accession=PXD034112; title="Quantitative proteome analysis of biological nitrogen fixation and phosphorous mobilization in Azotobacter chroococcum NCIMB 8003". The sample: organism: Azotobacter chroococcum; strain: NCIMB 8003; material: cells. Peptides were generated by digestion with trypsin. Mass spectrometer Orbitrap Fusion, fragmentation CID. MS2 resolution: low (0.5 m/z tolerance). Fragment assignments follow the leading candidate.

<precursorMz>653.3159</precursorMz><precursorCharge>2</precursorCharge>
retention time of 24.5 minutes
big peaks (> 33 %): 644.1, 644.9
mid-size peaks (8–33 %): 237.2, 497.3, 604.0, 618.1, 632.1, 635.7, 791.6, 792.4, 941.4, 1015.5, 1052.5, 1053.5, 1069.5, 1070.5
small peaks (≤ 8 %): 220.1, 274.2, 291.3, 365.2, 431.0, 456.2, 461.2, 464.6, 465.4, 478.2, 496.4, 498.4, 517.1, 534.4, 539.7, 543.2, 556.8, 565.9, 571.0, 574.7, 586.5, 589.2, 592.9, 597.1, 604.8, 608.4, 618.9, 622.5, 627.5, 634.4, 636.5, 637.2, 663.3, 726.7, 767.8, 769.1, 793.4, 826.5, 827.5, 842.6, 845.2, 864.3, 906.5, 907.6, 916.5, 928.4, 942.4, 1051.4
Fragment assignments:
237.2,b2
274.2,y3-NH3
291.3,y3
365.2,b3
604.0,y11^2+
644.1,prec-H2O^2+
663.3,y7
826.5,y8
916.5,b8
941.4,y9
942.4,y9 iso1
1015.5,b9
1051.4,y10-H2O
1052.5,y10-NH3
1053.5,y10-NH3 iso1
1069.5,y10
1070.5,y10 iso1
Candidate sequences:
1. VHQDYSDAVSGK	secure
Chemical formula: C55H84N16O21
Measured neutral mass: 1304.617 Da
Stretches of unproven order: S6-A8, S10-K12